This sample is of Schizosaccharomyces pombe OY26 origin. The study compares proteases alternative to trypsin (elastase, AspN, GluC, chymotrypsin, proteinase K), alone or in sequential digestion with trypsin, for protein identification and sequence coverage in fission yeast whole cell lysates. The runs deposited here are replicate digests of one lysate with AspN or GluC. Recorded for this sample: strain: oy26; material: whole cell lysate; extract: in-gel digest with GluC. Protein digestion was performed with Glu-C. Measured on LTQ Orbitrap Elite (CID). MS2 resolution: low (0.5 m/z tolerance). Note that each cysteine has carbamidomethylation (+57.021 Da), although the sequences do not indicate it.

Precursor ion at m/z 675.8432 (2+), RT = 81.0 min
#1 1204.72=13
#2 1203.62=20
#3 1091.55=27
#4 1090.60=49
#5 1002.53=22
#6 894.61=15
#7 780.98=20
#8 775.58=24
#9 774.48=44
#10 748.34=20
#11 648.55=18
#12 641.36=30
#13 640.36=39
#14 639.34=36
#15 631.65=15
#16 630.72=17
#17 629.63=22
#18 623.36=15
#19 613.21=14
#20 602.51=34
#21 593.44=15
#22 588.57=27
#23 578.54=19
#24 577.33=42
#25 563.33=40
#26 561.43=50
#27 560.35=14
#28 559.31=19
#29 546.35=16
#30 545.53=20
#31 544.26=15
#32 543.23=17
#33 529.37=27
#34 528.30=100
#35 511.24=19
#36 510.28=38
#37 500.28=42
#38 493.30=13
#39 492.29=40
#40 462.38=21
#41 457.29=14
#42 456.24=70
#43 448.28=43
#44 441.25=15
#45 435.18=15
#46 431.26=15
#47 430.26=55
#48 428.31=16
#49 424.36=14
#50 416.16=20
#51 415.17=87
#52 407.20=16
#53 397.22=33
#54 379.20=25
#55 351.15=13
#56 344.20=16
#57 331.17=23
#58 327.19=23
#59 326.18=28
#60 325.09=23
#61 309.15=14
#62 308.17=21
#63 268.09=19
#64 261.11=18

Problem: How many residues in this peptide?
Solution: The peptide has 12 residues.

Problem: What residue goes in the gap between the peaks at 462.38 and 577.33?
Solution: Taking the difference yields 114.95, in agreement with aspartate (D), residue mass 115.03.

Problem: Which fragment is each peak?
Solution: 261.11 [y2 +IE]; 774.48 [y7]; 1002.53 [y9 +ID]; 462.38 [b4]; 577.33 [b5 +D]; 1090.60 [b10]; 1203.62 [b11 +I]; 602.51 [b11(2+)]; 331.17 [b3-H2O]; 559.31 [b5-H2O]; 775.58 [y7 isotope]; 1091.55 [b10 isotope]; 1204.72 [b11 isotope]

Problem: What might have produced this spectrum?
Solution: GYKIDVPSTEIE (very high)

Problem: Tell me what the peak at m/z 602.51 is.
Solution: The annotation at m/z 602.51 is b11(2+), which stands for the first 11 residues (GYKIDVPSTEI), charge 2+.